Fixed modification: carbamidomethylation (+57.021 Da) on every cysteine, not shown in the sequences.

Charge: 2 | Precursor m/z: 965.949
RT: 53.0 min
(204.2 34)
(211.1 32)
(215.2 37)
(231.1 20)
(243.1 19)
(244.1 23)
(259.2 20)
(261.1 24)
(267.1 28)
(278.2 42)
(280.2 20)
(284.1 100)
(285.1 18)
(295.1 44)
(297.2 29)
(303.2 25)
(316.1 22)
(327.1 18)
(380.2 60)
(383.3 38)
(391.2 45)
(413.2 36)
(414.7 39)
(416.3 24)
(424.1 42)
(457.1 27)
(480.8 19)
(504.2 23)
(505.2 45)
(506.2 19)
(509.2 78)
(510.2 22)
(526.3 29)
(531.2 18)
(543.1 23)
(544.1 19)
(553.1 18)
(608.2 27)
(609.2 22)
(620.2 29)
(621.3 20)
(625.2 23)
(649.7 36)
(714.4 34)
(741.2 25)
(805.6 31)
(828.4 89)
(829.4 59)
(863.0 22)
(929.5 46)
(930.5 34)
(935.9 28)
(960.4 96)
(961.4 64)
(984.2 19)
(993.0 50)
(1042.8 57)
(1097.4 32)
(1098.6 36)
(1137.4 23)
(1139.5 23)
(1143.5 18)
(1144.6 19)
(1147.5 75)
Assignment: M(+15.99)FEEKLDEMEELLMK (0.90)
Species: Bacillus subtilis
Stretches of unproven order: M1-F2, K5-L6, D7-E11, M14-K15
Fragment annotation: 391.2 y3; 295.1 b2; 278.2 y2; 424.1 b3; 714.4 b11++; 267.1 a2; 261.1 y2-NH3; 1137.4 y9; 504.2 y4; 553.1 b4

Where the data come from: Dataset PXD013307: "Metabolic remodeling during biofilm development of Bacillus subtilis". Taxon: Bacillus subtilis subsp. subtilis NCIB 3610 = ATCC 6051 = DSM 10. Time-resolved study of metabolic remodeling during pellicle biofilm development in Bacillus subtilis, combining metabolomics, transcriptomics and proteomics. Biofilm cells were sampled at time points from 8 to 32 hours of growth; these runs are proteomic analyses of late biofilm time points. Conditions of this sample: strain: NCIB 3610; material: pellicle biofilm cells; time: 32 h. Digestion enzyme: trypsin. The fragmentation method was HCD. MS2 resolution: low (0.5 m/z tolerance).